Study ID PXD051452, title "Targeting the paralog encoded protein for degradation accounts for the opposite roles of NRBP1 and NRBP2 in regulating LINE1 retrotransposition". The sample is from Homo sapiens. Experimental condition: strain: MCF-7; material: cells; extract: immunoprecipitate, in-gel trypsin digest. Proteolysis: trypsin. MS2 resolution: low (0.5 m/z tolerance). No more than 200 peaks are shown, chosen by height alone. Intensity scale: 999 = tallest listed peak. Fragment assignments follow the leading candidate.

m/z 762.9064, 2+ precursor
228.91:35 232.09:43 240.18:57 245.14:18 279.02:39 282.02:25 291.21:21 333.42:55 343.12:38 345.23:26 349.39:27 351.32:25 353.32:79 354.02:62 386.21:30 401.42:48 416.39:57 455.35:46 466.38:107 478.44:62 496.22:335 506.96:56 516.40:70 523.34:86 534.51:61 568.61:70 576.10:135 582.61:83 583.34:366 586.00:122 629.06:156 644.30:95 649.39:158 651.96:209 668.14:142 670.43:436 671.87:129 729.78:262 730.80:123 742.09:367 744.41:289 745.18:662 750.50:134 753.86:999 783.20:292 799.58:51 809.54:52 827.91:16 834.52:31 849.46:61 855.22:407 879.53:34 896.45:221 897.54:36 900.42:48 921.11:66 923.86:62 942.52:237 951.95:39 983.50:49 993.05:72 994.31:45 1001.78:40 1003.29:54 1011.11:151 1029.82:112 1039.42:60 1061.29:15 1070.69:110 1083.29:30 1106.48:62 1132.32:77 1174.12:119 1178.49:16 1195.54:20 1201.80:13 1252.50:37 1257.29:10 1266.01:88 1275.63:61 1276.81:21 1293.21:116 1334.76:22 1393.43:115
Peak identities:
mz,ion
232.09,y2 +GR
496.22,y4 +YT
583.34,y5 +S
670.43,y6 +S
783.20,y7 +L
896.45,y8 +L
1252.50,y11 +ENI
629.06,b5
742.09,b6 +L
855.22,b7 +L
942.52,b8 +S
1106.48,y10-NH3
1275.63,b11-H2O
245.14,a2
753.86,prec-H2O²⁺
897.54,y8+i
1276.81,b11-H2O+i
Proposed peptides:
  (+26.02)-VFENILLSSYTGR - probable, 90%
Theoretical neutral mass: 1523.7984 Da | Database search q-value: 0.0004 | Protein's organism: Homo sapiens | Precursor neutral mass: 1523.798 Da